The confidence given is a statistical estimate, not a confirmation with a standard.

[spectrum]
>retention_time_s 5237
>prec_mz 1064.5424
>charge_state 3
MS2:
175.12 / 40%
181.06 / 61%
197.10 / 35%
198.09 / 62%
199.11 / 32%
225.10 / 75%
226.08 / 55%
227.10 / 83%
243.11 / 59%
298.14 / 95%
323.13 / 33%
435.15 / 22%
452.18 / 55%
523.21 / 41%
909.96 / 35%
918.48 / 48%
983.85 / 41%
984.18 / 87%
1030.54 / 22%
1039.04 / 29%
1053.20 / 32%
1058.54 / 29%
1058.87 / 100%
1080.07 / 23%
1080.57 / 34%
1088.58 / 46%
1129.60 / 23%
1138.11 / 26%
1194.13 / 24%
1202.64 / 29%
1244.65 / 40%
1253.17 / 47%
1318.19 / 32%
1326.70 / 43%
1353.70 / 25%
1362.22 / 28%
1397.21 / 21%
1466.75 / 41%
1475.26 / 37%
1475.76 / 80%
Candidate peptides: {"QNPEAFTEVVQLPNHFSNRYYNRLVR": "90%"}
Elemental formula: C143H215N43O41; Theoretical neutral mass: 3190.6061 Da; Precursor error: -0.2 ppm; Backbone bonds with an ion: 10 of 25; Protein match: Stanniocalcin-1 (STC1, A0A9L0SBT2); Location: 165-190; Protein's organism: Equus caballus; Neutral mass: 3190.605 Da; Order not fixed by the main ion series: Q1-N2, P3-E4, Q11-L12, P13-V25
Peak identities: 175.12 -> y1; 199.11 -> int(PE-CO); 225.10 -> b2-H2O; 226.08 -> b2-NH3; 227.10 -> int(PE); 243.11 -> b2; 298.14 -> int(PEA); 323.13 -> b3-NH3; 452.18 -> b4-NH3; 523.21 -> b5-NH3; 909.96 -> y14-NH3++; 918.48 -> y14++; 1030.54 -> y16-NH3++; 1039.04 -> y16++; 1058.54 -> parent-H2O+++; 1058.87 -> parent-NH3+++; 1080.07 -> y17-NH3++; 1080.57 -> y17-NH3++ isotope; 1088.58 -> y17++; 1129.60 -> y18-NH3++; 1138.11 -> y18++; 1194.13 -> y19-NH3++; 1202.64 -> y19++; 1244.65 -> y20-NH3++; 1253.17 -> y20++; 1318.19 -> y21-NH3++; 1326.70 -> y21++; 1353.70 -> y22-NH3++; 1362.22 -> y22++; 1466.75 -> y24-NH3++; 1475.26 -> y24++; 1475.76 -> y24++ isotope

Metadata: The sample was sourced from Equus caballus. Plasma lysed in Na2CO3 with inhibitors, sonicated, urea/thiourea denatured, reduced (DTT), alkylated (iodoacetamide), Lys-C/trypsin digested, lipids precipitated with formic acid, desalted; processed in batches of 12; LC-MS/MS on Orbitrap (Exactive Plus / Exploris 480). The digestion used trypsin. For these spectra the fragmentation method was HCD.